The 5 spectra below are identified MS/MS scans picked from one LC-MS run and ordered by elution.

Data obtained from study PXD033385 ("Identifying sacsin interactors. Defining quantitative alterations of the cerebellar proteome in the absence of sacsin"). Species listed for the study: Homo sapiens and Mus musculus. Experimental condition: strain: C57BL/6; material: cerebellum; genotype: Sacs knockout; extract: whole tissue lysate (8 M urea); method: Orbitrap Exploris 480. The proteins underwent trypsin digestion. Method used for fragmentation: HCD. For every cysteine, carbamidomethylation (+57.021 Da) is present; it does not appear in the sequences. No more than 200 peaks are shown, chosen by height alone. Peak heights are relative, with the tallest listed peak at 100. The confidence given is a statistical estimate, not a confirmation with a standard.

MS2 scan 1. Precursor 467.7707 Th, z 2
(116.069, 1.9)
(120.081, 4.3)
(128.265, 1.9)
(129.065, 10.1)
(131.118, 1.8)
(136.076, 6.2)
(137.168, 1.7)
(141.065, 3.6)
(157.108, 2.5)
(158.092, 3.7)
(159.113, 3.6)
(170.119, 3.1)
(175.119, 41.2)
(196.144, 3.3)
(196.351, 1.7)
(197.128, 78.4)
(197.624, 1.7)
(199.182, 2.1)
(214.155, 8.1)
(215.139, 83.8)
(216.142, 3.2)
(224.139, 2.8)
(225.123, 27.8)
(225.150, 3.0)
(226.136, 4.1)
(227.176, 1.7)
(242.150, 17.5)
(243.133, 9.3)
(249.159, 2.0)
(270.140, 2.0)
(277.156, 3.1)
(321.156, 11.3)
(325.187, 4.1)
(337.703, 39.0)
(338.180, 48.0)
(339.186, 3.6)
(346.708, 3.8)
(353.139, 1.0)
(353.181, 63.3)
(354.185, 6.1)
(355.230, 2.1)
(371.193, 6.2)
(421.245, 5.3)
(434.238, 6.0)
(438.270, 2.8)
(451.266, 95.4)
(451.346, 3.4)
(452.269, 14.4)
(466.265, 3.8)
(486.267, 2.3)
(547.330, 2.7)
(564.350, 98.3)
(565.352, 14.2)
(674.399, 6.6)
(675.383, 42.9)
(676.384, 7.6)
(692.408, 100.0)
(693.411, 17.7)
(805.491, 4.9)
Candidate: ELQILYR
Confidence: 99%
Modifications: none
Bonds covered: 6 of 6
Peak labels: 692.41 [y5]; 564.35 [y4]; 451.27 [y3]; 215.14 [a2]; 353.18 [b3-H2O]; 338.18 [y2]; 675.38 [y5-NH3]; 175.12 [y1]; 225.12 [b2-H2O]; 693.41 [y5 M+1]; 242.15 [internal LQ]; 452.27 [y3 M+1]; 565.35 [y4 M+1]; 321.16 [y2-NH3]; 243.13 [b2]; 214.16 [internal LQ-CO]; 676.38 [y5-NH3 M+1]; 136.08 [imm Y]; 371.19 [b3]; 354.19 [b3-H2O M+1]; 434.24 [y3-NH3]; 805.49 [y6]; 346.71 [y5++]; 158.09 [y1-NH3]; 339.19 [y2 M+1]; 216.14 [a2 M+1]; 277.16 [internal LY]; 157.11 [y1-H2O]; 199.18 [internal IL-CO]; 355.23 [internal LQI]; 249.16 [internal LY-CO]; 227.18 [internal IL]

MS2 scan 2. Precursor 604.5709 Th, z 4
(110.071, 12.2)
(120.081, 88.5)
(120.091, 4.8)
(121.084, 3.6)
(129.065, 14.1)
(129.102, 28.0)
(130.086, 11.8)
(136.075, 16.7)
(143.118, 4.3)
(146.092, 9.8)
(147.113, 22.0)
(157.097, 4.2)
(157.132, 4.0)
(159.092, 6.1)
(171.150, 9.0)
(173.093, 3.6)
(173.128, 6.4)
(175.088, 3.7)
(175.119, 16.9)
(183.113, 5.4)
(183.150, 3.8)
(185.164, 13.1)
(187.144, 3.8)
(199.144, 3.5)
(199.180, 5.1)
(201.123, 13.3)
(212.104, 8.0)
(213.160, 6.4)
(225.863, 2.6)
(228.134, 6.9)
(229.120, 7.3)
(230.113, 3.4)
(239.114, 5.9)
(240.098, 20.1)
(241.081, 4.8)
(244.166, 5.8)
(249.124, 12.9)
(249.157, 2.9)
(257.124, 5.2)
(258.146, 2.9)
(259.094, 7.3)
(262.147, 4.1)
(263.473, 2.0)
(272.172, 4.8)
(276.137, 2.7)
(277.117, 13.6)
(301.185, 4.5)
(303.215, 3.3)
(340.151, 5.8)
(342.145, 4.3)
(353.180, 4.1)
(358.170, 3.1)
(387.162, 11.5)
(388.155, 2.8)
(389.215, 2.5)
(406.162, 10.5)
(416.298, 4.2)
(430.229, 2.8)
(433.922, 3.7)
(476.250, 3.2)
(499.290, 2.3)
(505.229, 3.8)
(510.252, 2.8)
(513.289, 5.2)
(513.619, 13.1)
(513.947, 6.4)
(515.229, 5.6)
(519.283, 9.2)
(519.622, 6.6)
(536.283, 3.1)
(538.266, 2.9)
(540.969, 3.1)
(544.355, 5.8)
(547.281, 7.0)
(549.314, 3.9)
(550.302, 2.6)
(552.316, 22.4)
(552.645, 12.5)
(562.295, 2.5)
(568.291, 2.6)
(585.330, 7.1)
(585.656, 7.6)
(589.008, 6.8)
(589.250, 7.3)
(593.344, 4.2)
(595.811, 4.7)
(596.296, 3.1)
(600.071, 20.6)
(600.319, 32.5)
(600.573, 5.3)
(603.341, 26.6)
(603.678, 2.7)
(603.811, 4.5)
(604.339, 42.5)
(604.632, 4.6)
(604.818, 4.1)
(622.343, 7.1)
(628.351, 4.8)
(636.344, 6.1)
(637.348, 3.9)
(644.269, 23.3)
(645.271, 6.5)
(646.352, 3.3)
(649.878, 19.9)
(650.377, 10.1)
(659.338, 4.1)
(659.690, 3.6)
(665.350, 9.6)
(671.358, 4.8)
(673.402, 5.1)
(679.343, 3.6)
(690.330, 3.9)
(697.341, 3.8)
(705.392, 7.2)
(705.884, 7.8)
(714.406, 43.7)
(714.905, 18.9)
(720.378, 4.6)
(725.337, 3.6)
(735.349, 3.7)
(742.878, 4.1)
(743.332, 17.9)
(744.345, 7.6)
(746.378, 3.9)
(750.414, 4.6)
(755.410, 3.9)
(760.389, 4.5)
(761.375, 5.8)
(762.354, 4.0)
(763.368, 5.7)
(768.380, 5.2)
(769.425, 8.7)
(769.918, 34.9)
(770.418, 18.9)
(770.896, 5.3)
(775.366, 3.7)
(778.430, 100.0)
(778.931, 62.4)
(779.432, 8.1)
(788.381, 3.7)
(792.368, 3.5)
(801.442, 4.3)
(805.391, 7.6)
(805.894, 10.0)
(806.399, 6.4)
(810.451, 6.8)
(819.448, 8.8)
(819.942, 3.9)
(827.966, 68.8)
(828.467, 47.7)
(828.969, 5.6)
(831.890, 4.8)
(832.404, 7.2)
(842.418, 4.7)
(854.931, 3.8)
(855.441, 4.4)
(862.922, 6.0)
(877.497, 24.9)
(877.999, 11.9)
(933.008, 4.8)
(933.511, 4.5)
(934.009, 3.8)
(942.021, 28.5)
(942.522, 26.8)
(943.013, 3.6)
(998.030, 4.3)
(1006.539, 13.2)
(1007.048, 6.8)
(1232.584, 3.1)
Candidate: QQFEEVVQELRVEQEQIKR
Confidence: 99%
Modifications: none
Bonds covered: 15 of 18
From protein: Pleckstrin homology domain-containing family D member 1 (Plekhd1, B2RPU2)
Protein positions: 199-217
Organism: Mus musculus
Peak labels: 778.43 [y12++]; 120.08 [imm F]; 827.97 [y13++]; 778.93 [y12++ M+1]; 828.47 [y13++ M+1]; 714.41 [y11++]; 769.92 [y12-NH3++]; 600.32 [p-NH3++++]; 942.02 [y15++]; 942.52 [y15++ M+1]; 877.50 [y14++]; 644.27 [b5-H2O]; 552.32 [y13+++]; 600.07 [p-H2O++++]; 240.10 [b2-NH3]; 649.88 [y10++]; 770.42 [y12-NH3++ M+1]; 714.91 [y11++ M+1]; 743.33 [b6-H2O]; 175.12 [y1]; 277.12 [internal FE]; 201.12 [internal EV-CO]; 1006.54 [y16++]; 249.12 [internal FE-CO]; 878.00 [y14++ M+1]; 387.16 [b3-NH3]; 406.16 [internal FEE]; 650.38 [y10++ M+1]; 519.28 [y12+++]; 171.15 [internal VV-CO]; 819.45 [y13-NH3++]; 769.43 [y12-H2O++]; 779.43 [y12++ M+2]; 705.88 [y11-NH3++]; 259.09 [internal EE]; 229.12 [internal EV]; 705.39 [y11-H2O++]; 585.33 [y14+++]; 228.13 [internal VQ]; 1007.05 [y16++ M+1]; 519.62 [y12+++ M+1]; 645.27 [b5-H2O M+1]; 862.92 [b14-H2O++]; 239.11 [b2-H2O]; 544.36 [y4]; 515.23 [b4-H2O]; 828.97 [y13++ M+2]; 600.57 [p-NH3++++ M+1]; 257.12 [b2]; 673.40 [y5]; 241.08 [internal EE-H2O]; 671.36 [y16+++]; 933.01 [y15-H2O++]; 628.35 [y15+++]; 842.42 [b7-H2O]; 720.38 [y17+++]; 933.51 [y15-H2O++ M+1]; 801.44 [y6]; 998.03 [y16-NH3++]; 416.30 [y3]; 593.34 [y9++]; 934.01 [y15-H2O++ M+2]; 505.23 [internal FEEV]; 121.08 [imm F M+1]; 199.14 [internal VV]; 303.22 [y2]; 499.29 [internal EQIK]

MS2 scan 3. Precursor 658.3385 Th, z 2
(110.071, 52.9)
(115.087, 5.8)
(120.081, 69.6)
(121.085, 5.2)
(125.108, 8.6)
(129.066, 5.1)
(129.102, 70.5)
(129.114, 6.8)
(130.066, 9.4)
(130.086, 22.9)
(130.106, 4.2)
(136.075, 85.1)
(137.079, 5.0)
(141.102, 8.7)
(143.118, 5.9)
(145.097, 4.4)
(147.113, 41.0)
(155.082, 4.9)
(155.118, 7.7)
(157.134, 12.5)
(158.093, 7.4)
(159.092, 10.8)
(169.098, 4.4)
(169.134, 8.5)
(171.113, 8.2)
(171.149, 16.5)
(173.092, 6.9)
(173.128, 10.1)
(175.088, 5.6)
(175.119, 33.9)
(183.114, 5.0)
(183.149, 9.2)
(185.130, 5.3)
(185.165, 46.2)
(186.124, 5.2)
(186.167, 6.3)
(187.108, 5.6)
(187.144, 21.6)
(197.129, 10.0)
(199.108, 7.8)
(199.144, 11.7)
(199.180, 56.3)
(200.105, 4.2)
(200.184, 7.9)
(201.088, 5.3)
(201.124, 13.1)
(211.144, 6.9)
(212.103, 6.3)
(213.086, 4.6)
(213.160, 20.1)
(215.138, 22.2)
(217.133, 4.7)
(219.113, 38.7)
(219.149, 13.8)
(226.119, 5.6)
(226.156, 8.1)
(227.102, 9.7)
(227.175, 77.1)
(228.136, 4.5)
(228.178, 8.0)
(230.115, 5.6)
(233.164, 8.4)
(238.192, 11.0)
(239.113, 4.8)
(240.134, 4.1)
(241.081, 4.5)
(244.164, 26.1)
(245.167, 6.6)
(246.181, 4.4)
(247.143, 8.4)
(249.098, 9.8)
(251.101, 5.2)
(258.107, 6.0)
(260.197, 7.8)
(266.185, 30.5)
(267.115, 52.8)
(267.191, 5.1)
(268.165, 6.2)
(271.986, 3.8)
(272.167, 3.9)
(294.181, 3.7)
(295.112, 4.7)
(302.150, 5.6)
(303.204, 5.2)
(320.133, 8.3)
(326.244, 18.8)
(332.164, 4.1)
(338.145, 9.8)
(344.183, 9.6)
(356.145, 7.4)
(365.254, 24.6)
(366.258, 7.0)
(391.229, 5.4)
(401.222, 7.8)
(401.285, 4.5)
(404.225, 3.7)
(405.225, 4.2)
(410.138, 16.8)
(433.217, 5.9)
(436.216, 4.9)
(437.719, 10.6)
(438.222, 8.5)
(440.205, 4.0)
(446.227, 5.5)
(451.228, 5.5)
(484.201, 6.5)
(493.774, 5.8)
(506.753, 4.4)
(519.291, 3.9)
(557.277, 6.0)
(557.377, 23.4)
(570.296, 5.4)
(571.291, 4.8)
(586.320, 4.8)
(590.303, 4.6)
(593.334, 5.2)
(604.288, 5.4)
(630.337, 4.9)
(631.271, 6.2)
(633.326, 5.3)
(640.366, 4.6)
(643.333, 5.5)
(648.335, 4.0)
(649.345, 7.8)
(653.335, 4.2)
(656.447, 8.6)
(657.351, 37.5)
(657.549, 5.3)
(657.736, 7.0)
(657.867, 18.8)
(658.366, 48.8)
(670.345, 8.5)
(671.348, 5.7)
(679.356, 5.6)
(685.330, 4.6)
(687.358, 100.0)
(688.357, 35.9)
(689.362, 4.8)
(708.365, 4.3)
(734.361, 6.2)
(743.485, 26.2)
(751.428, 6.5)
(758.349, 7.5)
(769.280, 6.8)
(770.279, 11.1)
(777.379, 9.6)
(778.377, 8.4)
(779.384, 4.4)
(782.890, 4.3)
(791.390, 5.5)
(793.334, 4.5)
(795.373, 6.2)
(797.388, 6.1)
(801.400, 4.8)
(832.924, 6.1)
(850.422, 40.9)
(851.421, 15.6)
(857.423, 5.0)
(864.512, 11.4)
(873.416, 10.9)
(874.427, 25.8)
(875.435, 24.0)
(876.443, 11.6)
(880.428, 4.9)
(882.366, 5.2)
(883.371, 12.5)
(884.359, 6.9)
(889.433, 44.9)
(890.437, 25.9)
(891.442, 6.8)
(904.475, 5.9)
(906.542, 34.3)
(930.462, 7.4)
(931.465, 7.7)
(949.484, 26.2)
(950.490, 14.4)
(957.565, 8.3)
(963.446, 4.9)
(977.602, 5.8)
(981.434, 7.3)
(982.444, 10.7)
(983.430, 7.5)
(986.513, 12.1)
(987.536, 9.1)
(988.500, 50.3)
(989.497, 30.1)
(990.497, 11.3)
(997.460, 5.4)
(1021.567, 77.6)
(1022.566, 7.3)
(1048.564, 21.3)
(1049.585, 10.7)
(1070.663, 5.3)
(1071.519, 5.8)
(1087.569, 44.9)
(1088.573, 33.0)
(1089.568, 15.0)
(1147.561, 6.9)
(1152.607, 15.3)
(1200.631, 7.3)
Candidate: YMDYSVGVLLR
Confidence: 99%
Modifications: none
Bonds covered: 7 of 10
Peak labels: 136.08 [imm Y]; 1021.57 [y9]; 267.12 [a2]; 906.54 [y8]; 175.12 [y1]; 557.38 [y5]; 326.24 [internal VLL]; 410.14 [b3]; 1152.61 [y10]; 656.45 [y6]; 158.09 [y1-NH3]; 1022.57 [y9 M+1]; 129.11 [imm R]; 137.08 [imm Y M+1]; 295.11 [b2]; 401.29 [y3]

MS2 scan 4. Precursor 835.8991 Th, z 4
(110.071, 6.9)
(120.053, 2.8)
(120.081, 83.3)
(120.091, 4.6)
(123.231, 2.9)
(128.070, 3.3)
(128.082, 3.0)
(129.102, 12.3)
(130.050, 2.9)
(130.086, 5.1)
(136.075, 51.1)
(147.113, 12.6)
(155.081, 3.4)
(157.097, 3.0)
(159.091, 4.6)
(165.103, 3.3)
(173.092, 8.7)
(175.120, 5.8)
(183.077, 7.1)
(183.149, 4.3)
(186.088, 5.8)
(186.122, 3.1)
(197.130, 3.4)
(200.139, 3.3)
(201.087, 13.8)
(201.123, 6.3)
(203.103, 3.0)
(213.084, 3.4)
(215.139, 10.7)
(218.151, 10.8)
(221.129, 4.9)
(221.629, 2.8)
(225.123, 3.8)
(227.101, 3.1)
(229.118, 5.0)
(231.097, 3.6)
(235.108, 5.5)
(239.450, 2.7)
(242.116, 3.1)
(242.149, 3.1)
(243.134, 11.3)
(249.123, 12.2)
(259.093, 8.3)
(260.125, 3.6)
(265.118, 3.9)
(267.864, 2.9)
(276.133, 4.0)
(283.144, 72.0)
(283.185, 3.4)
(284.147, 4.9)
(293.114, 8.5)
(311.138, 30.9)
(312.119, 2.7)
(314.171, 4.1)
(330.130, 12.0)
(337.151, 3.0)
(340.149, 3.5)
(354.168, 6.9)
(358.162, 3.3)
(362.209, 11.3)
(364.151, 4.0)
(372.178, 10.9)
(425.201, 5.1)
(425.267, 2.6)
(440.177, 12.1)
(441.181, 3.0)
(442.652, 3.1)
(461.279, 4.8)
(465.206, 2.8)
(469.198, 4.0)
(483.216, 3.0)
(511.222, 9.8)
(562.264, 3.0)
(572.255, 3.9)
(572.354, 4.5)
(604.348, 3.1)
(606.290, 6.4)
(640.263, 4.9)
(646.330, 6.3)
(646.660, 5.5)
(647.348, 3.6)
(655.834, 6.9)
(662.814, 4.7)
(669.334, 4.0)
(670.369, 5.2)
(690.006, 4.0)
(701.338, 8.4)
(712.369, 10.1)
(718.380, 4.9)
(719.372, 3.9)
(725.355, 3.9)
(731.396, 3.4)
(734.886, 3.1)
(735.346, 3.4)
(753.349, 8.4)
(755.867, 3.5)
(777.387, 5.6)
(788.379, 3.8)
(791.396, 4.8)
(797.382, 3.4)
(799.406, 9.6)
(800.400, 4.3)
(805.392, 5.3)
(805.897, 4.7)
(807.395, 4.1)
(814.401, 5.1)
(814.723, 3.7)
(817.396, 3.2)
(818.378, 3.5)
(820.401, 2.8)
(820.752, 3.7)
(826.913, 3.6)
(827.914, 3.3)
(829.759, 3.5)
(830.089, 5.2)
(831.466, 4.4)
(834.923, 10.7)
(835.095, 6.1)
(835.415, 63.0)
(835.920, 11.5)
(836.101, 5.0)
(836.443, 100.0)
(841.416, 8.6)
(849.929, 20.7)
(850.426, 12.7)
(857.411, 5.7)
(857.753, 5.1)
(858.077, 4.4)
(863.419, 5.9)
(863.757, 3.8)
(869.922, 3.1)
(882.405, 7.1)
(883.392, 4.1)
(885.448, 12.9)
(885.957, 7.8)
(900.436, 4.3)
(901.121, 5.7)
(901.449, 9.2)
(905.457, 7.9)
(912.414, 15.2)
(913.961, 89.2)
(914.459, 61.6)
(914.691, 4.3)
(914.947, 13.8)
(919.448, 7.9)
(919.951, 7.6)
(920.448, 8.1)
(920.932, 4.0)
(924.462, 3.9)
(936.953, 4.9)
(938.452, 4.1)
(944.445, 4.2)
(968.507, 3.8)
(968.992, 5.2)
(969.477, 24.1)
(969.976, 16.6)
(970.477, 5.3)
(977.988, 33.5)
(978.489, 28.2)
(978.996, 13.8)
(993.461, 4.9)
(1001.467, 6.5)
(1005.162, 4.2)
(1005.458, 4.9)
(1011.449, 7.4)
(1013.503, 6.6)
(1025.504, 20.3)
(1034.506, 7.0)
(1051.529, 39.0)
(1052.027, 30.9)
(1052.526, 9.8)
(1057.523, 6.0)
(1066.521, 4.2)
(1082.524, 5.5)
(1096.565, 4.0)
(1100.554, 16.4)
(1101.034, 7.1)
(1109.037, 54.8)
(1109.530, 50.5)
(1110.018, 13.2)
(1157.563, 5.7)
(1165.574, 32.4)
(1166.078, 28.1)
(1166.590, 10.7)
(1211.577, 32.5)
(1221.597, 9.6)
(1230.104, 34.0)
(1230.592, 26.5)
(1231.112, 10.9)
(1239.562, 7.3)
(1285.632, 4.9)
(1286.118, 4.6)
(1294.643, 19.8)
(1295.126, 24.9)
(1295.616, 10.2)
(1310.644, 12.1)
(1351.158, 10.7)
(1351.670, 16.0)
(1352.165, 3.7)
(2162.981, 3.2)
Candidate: FYEAELEELDFQGATEESRQHINTWVAK
Confidence: 99%
Modifications: none
Bonds covered: 21 of 27
Peak labels: 913.96 [y16++]; 120.08 [imm F]; 283.14 [a2]; 914.46 [y16++ M+1]; 1109.04 [y19++]; 136.08 [imm Y]; 1109.53 [y19++ M+1]; 1051.53 [y18++]; 1230.10 [y21++]; 977.99 [y17++]; 1165.57 [y20++]; 311.14 [b2]; 1052.03 [y18++ M+1]; 978.49 [y17++ M+1]; 1166.08 [y20++ M+1]; 969.48 [y17-NH3++]; 849.93 [y14++]; 1294.64 [y22++]; 969.98 [y17-NH3++ M+1]; 1351.67 [y23++ M+1]; 201.09 [internal EA]; 979.00 [y17++ M+2]; 885.45 [y15++]; 850.43 [y14++ M+1]; 147.11 [y1]; 129.10 [y1-H2O]; 440.18 [b3]; 330.13 [internal EAE]; 243.13 [internal EL]; 372.18 [internal ELE]; 218.15 [y2]; 1166.59 [y20++ M+2]; 1351.16 [y23++]; 215.14 [internal EL-CO]; 1052.53 [y18++ M+2]; 511.22 [b4]; 799.41 [y13++]; 1221.60 [y21-NH3++]; 901.45 [y23+++ M+1]; 173.09 [internal AT]; 841.42 [y14-NH3++]; 293.11 [internal YE]; 753.35 [b6]; 259.09 [internal EE]; 905.46 [y16-NH3++]; 885.96 [y15++ M+1]; 1011.45 [b8]; 1239.56 [b10]; 882.41 [b7]; 183.08 [internal EA-H2O]; 354.17 [internal ELE-H2O]; 110.07 [imm H]; 201.12 [y2-NH3]; 863.42 [y22+++]; 186.09 [internal QG]; 901.12 [y23+++]; 777.39 [y20+++]; 970.48 [y17-NH3++ M+2]; 968.99 [y17-H2O++]; 670.37 [y11++]; 130.09 [y1-NH3]; 229.12 [internal LD]; 718.38 [y6]; 1285.63 [y22-H2O++]; 640.26 [b5]; 284.15 [a2 M+1]; 159.09 [imm W]; 1286.12 [y22-NH3++]; 831.47 [y7]; 314.17 [internal AEL]; 276.13 [internal FQ]; 364.15 [internal YEA]; 725.36 [a6]; 265.12 [internal YE-CO]; 225.12 [internal EL-H2O]; 863.76 [y22+++ M+1]; 1352.17 [y23++ M+2]; 231.10 [internal TE]; 340.15 [internal ELD-H2O]; 155.08 [internal AT-H2O]; 735.35 [b6-H2O]; 200.14 [y2-H2O]; 358.16 [internal ELD]; 604.35 [y5]; 734.89 [y12++]; 203.10 [internal TE-CO]; 441.18 [b3 M+1]; 820.40 [y21+++]; 312.12 [internal EAE-H2O]

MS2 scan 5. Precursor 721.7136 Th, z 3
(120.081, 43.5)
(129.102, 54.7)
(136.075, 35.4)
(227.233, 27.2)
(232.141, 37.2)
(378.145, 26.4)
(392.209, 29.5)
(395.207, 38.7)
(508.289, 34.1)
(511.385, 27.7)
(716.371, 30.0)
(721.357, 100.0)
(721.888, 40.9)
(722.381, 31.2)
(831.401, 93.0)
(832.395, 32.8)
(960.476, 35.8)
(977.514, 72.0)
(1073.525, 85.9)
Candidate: M(ox)RIGDELLEINNQILYGR
Confidence: 90%
Modifications: oxidation on M1
Bonds covered: 6 of 17
Peak labels: 831.40 [b7]; 1073.53 [b9]; 977.51 [y8]; 395.21 [y3]; 232.14 [y2]; 960.48 [y8-NH3]; 136.08 [imm Y]; 508.29 [y4]